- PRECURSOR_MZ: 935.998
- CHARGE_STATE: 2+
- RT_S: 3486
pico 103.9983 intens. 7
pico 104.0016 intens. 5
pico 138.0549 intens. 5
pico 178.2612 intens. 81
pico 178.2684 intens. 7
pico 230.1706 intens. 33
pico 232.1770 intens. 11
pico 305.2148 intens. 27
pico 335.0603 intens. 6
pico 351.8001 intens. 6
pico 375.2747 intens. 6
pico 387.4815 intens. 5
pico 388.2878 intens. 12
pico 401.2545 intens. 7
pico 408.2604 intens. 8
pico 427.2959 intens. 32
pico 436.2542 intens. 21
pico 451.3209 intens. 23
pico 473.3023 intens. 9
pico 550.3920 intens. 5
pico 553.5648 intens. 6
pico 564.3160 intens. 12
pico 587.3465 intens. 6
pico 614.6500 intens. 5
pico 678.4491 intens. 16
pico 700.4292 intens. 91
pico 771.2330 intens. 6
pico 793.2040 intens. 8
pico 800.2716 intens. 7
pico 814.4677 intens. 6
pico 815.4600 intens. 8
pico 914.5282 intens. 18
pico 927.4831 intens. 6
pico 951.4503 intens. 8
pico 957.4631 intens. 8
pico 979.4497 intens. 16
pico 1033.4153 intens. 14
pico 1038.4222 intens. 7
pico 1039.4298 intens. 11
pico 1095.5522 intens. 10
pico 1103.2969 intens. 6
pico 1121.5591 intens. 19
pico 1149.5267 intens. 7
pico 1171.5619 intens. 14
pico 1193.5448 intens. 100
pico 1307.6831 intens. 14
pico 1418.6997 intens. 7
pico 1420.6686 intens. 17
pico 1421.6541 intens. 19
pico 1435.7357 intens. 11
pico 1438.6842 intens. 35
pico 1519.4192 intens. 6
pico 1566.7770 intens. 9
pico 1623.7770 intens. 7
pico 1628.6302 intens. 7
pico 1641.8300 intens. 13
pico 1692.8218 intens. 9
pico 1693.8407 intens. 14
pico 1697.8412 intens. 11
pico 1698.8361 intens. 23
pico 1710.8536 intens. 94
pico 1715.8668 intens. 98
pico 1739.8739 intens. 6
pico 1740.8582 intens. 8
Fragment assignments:
| m/z | ion |
|---|---|
| 451.3209 | y1 |
| 678.4491 | y3 |
| 815.4600 | y4 |
| 914.5282 | y5 |
| 1307.6831 | y8 |
| 1435.7357 | y9 |
| 436.2542 | b1 |
| 564.3160 | b2 |
| 957.4631 | b5 |
| 1193.5448 | b7 |
| 1420.6686 | b9 |
| 1418.6997 | y9-NH3 |
| 408.2604 | a1 |
| 927.4831 | precursor-NH3^2+ |
| 305.2148 | intact tag |
Peptide matches:
1) [+304.2071]-MQTYEVDLNK[+304.2071] with a sodium ion in place of a proton (+21.982 Da) (unlocalised): highly likely, 90%
Protein match: Succinate dehydrogenase [ubiquinone] iron-sulfur subunit, mitochondrial (Sdhb, Q9CQA3); Residues: 60-69; Protein's organism: Mus musculus; Measured neutral mass: 1869.981 Da

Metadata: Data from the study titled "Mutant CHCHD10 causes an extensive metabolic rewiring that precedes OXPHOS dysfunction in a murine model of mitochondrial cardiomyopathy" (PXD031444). The origin of the sample is Mus musculus. Sample details: material: heart. Protein cleavage by trypsin. Data were collected with HCD fragmentation on Orbitrap Fusion Lumos.